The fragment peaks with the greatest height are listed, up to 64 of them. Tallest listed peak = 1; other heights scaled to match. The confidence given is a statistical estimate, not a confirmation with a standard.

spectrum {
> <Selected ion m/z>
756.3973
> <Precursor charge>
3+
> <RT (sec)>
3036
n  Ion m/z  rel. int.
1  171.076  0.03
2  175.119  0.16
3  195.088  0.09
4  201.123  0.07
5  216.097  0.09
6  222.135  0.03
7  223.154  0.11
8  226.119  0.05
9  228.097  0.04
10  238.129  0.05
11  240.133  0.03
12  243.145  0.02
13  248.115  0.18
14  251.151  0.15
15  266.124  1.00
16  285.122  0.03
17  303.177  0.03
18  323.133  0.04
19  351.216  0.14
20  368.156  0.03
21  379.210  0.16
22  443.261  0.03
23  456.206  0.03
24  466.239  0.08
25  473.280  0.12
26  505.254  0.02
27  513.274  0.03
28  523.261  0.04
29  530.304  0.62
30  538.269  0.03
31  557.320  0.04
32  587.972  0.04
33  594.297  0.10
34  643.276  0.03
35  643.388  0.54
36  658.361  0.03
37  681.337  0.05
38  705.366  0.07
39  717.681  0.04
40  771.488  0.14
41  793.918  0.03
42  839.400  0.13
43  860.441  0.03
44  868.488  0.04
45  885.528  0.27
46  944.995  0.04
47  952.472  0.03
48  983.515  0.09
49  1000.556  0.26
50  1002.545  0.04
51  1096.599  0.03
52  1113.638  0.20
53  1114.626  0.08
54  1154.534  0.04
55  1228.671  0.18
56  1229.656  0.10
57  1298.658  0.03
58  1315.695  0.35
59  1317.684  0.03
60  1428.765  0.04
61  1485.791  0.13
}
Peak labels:
y1+: 175.119
y2+: 303.177
y4+: 473.280
y5+: 530.304
y6+: 643.388
y7+: 771.488
y8+: 885.528
y8++: 443.261
y9+: 1000.556
y10+: 1113.638
y10++: 557.320
y11+: 1228.671
y12+: 1315.695
y12++: 658.361
y13+: 1428.765
y14+: 1485.791
y15++: 793.918
y19++: 944.995
b3+: 266.124
b4+: 379.210
b5+: 466.239
b6+: 523.261
b7+: 594.297
b8+: 681.337
b10+: 839.400
b11+: 952.472
b13+: 1154.534
y5-NH3+: 513.274
y8-NH3+: 868.488
y9-NH3+: 983.515
y10-NH3+: 1096.599
y12-NH3+: 1298.658
b3-H2O+: 248.115
b6-H2O+: 505.254
b18-H2O++: 860.441
a3+: 238.129
a4+: 351.216
int(GH): 195.088
int(LS): 201.123
int(SGA): 216.097
int(HL-CO): 223.154
int(NK): 243.145
int(HL): 251.151
Hits:
  AGHLSGASTGLSDLDNKLGGLQR (confident, 99%)
Mods: none
Chemical formula: C94H159N31O34
Calculated mass: 2266.1666 Da
Precursor error: +1.5 ppm
Explained intensity: 89%
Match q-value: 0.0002
From protein: Replicative DNA helicase (SAMN04488557_3983, A0A1I7NWA2)
Location: 217-239

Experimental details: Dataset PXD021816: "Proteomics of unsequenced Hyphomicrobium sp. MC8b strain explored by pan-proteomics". The sample originates from Hyphomicrobium sp. MC8b. Recorded for this sample: strain: MC8b; material: cells; medium: mineral minimal medium; time: exponential phase; genome: PRJEB40967. The digestion used trypsin. The mass spectrometer used for acquisition was Q Exactive HF.